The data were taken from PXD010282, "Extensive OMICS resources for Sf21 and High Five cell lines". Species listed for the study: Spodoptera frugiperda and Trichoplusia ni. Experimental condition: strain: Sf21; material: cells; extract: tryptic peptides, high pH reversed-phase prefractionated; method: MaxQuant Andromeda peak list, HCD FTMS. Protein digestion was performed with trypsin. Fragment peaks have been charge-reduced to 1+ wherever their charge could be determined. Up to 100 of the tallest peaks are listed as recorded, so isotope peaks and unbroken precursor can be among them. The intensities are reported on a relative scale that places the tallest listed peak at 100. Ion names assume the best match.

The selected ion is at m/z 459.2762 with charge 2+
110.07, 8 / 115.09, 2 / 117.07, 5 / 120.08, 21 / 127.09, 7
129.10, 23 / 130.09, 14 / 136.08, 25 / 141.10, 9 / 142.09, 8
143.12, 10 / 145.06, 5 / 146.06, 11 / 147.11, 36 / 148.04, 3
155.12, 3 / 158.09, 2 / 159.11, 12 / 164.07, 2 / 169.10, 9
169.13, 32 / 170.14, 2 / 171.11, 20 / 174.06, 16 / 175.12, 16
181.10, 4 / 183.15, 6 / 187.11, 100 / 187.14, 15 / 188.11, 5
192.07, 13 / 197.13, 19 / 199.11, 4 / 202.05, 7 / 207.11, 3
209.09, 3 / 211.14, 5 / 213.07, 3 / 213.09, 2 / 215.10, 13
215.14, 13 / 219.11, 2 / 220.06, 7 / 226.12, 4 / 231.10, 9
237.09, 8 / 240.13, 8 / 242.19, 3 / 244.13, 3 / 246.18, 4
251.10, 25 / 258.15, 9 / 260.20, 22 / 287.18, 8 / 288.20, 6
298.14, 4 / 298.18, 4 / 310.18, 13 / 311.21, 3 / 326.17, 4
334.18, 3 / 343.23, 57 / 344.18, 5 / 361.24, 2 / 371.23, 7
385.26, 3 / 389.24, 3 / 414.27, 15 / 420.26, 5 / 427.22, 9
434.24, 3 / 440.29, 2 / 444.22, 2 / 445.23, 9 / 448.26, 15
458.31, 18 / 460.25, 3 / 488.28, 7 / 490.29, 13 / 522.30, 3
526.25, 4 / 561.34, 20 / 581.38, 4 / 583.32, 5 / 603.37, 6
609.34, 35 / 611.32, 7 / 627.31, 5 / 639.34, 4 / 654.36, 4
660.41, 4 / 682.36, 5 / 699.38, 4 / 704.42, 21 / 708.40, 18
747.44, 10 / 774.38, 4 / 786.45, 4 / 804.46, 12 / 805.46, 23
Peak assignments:
| m/z | ion |
|---|---|
| 120.08 | immonium F |
| 129.10 | y1-H2O |
| 130.09 | y1-NH3 |
| 143.12 | a2 |
| 147.11 | y1 |
| 171.11 | b2 |
| 226.12 | internal-GSV-H2O |
| 240.13 | b3-H2O |
| 244.13 | internal-GSV |
| 246.18 | y2 |
| 258.15 | b3 |
| 334.18 | internal-SVF |
| 343.23 | y3 |
| 414.27 | y4 |
| 561.34 | y5 |
| 654.36 | b7-H2O |
| 660.41 | y6 |
| 747.44 | y7 |
| 786.45 | y8-H2O |
| 804.46 | y8 |
Peptide: LGSVFAPVK, very strong, 99%
Theoretical neutral mass: 916.5382 Da; Bonds covered: 8 of 8; Residues the ladder does not order: none